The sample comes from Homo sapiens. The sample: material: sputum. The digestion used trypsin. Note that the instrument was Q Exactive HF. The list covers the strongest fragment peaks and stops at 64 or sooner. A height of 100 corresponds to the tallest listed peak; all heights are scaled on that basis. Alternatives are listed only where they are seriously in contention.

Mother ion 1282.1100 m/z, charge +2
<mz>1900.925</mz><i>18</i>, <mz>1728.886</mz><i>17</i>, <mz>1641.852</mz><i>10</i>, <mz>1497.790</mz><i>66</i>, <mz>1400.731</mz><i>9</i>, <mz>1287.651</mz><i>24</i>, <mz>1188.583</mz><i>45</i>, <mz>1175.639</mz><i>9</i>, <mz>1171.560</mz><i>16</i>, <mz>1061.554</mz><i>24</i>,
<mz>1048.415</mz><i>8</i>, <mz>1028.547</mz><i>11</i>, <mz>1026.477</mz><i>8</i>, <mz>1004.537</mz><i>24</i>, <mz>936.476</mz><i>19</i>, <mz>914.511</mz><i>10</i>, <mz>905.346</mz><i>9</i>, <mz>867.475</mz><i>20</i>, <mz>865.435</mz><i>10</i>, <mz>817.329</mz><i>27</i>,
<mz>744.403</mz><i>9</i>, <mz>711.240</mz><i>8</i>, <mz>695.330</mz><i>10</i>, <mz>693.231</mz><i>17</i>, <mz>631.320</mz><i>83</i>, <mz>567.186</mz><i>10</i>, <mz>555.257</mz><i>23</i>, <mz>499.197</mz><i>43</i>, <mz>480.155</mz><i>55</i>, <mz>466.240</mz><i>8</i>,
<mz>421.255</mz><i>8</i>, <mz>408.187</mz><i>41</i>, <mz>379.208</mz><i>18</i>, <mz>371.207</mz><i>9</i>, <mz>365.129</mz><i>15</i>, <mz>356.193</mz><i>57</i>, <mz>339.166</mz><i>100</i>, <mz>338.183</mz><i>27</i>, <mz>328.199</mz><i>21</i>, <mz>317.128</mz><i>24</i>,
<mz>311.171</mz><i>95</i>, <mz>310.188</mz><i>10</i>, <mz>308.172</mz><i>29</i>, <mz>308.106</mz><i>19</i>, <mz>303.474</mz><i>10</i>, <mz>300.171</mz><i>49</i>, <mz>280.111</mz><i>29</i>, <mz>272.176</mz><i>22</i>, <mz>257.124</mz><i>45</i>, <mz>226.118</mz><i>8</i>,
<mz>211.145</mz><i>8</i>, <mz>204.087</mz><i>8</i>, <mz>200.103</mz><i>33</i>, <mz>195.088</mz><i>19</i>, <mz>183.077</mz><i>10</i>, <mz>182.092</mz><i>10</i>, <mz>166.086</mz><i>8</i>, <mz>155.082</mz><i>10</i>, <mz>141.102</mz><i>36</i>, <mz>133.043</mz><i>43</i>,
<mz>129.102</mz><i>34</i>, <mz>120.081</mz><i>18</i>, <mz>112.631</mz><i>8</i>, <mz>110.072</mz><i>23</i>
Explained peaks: 166.086: y1, 631.320: y6, 744.403: y7, 914.511: y9, 1028.547: y10, 1188.583: y11, 1287.651: y12, 1400.731: y13, 1497.790: y14, 1641.852: y16, 1728.886: y17, 1900.925: y19, 200.103: b2, 257.124: b3, 356.193: b4, 1171.560: y11-17, 182.092: b2-18, 183.077: b2-17, 338.183: b4-18, 339.166: b4-17, 499.197: b5-17, 817.329: b8-18, 905.346: b9-17, 1048.415: b11-18, 1026.477: b20-18^2+, 328.199: a4, 195.088: int(HG), 211.145: int(PL), 280.111: int(C(cam)F-28), 308.106: int(C(cam)F), 308.172: int(IHG), 317.128: int(GVC(cam)), 365.129: int(C(cam)FG), 379.208: int(HGIA), 421.255: int(GLIH), 480.155: int(C(cam)FGD), 110.072: H immonium, 120.081: F immonium, 133.043: C(cam) immonium
Assignment: QAGVC(cam)FGDSGSPLVC(cam)NGLIHGIASF (confidence 0.99)
Modifications: carbamidomethylation on C5 and carbamidomethylation on C15; Theoretical neutral mass: 2562.1995 Da; Intensity explained: 66%; Backbone bonds with an ion: 15 of 24; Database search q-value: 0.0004; Cleavage: one end was not made by the enzyme